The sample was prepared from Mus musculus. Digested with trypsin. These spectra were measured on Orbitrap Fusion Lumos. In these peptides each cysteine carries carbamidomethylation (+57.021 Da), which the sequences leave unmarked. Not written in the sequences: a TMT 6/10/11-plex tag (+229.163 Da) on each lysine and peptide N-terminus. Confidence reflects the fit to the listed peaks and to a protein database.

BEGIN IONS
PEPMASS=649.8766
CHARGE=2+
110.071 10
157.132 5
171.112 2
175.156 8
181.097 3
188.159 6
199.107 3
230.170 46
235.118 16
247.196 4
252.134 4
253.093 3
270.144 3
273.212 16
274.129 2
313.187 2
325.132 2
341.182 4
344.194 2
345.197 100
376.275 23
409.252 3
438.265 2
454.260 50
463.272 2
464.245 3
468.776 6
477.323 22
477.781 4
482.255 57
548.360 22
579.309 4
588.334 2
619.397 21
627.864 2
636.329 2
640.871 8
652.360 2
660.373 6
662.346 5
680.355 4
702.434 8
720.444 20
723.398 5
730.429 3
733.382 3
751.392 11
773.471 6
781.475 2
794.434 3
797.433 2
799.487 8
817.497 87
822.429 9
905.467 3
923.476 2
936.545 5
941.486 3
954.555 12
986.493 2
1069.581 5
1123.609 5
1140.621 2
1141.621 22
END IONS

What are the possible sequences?
DHPTAATK (0.99)

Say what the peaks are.
110.071 H immonium
171.112 internal PT-CO
181.097 internal PT-H2O
199.107 internal PT
230.170 cleaved tag
235.118 internal HP
252.134 internal PTA-H2O
270.144 internal PTA
341.182 internal PTAA
345.197 b1+
376.275 y1+
409.252 y6++
454.260 a2+
464.245 b2-H2O+
468.776 y7-H2O++
477.323 y2+
477.781 y7++
482.255 b2+
548.360 y3+
579.309 b3+
619.397 y4+
640.871 p-H2O++
652.360 a4+
662.346 b4-H2O+
680.355 b4+
702.434 y5-H2O+
720.444 y5+
723.398 a5+
733.382 b5-H2O+
751.392 b5+
794.434 a6+
799.487 y6-H2O+
817.497 y6+
822.429 b6+
905.467 b7-H2O+
923.476 b7+
936.545 y7-H2O+
954.555 y7+

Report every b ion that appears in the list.
b1, b2, b3, b4, b5, b6 and b7.